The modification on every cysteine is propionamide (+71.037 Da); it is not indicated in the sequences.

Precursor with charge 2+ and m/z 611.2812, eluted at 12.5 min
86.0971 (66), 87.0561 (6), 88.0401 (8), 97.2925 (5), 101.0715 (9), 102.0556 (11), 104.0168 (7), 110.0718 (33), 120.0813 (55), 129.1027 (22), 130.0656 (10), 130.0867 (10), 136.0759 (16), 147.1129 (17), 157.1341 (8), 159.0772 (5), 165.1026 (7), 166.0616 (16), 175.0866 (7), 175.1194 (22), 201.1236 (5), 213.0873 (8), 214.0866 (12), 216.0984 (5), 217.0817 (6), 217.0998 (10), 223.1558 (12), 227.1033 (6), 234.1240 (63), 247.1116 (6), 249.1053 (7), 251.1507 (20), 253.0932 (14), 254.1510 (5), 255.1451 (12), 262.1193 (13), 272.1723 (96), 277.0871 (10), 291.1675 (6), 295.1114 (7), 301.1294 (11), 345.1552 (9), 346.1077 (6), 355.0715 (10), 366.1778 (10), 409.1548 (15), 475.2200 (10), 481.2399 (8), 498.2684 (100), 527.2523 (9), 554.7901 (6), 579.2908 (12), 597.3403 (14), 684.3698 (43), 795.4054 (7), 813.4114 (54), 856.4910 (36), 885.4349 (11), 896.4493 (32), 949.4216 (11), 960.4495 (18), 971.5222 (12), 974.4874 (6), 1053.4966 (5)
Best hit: NFM[Oxidation]ESVPEPR
ID confidence: 99%
Mods: oxidation on M3
Molecular formula: C52H80N14O18S
Precursor mass error: -1.4 ppm
Explained intensity: 54%
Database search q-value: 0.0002
Neutral mass: 1220.548 Da
Fragment ions: 175.1194 is y1; 272.1723 is y2; 498.2684 is y4; 597.3403 is y5; 684.3698 is y6; 813.4114 is y7; 960.4495 is y8; 262.1193 is b2; 409.1548 is b3; 255.1451 is y2-NH3; 481.2399 is y4-NH3; 795.4054 is y7-H2O; 896.4493 is y8-CH4SO; 345.1552 is b3-CH4SO; 87.0561 is a1; 234.1240 is a2; 217.0817 is internal ES; 227.1033 is internal PE; 277.0871 is internal M[Oxidation]E; 295.1114 is internal FM[Oxidation]; 102.0556 is imm. E; 120.0813 is imm. F

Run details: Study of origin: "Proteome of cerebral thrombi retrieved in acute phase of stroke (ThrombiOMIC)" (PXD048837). This one is from Homo sapiens. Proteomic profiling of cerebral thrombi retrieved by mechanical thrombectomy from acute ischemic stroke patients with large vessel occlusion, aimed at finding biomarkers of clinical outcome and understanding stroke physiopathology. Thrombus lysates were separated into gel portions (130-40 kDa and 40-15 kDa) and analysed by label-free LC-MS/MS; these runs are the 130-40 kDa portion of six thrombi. Sample conditions: material: cerebral thrombus; clinical group: acute ischemic stroke with large vessel occlusion; treatment: mechanical thrombectomy; extract: gel portion 130-40 kDa, in-gel tryptic digest. Peptides were generated by digestion with trypsin. Measured on Q Exactive (HCD).